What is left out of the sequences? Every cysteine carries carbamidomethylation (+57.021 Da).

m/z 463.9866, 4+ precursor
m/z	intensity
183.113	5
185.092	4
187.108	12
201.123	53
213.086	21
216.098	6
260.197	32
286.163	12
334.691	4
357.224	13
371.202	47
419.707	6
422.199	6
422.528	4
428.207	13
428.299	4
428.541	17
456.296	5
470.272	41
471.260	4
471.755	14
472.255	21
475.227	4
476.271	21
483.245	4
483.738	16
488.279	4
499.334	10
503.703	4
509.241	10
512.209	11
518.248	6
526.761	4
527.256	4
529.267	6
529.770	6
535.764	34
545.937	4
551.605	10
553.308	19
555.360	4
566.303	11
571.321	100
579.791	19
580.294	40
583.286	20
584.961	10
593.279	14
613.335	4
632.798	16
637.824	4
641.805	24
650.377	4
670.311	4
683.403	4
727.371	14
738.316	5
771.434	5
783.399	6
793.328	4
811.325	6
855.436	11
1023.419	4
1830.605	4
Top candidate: TVRVDPDSQQNHSEIK, 99%
Mods: none
Monoisotopic mass: 1851.9075 Da
Bond coverage: 11 of 15
Source protein: Nucleolar and spindle-associated protein 1 (NUSAP1, Q9BXS6)
Protein positions: 94-109
Order taken from the database: T1-V2, S8-Q9, S13-E14, I15-K16
Peak annotations:
- 260.197: y2
- 476.271: y4
- 613.335: y5
- 727.371: y6
- 855.436: y7
- 535.764: y9(2+)
- 593.279: y10(2+)
- 641.805: y11(2+)
- 428.207: y11(3+)
- 551.605: y14(3+)
- 201.123: b2
- 357.224: b3
- 456.296: b4
- 571.321: b5
- 286.163: b5(2+)
- 334.691: b6(2+)
- 783.399: b7
- 419.707: y7-NH3(2+)
- 483.245: y8-H2O(2+)
- 483.738: y8-NH3(2+)
- 526.761: y9-H2O(2+)
- 527.256: y9-NH3(2+)
- 632.798: y11-H2O(2+)
- 183.113: b2-H2O
- 553.308: b5-H2O
- 428.299: a4
- 185.092: int(DP-CO)
- 213.086: int(DP)
- 216.098: int(SQ)
- 371.202: int(RVD)
- 470.272: int(VRVD)
- 428.541: y11(3+)+i

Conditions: Taxonomy: Homo sapiens. Digest: trypsin. Fragmentation by HCD.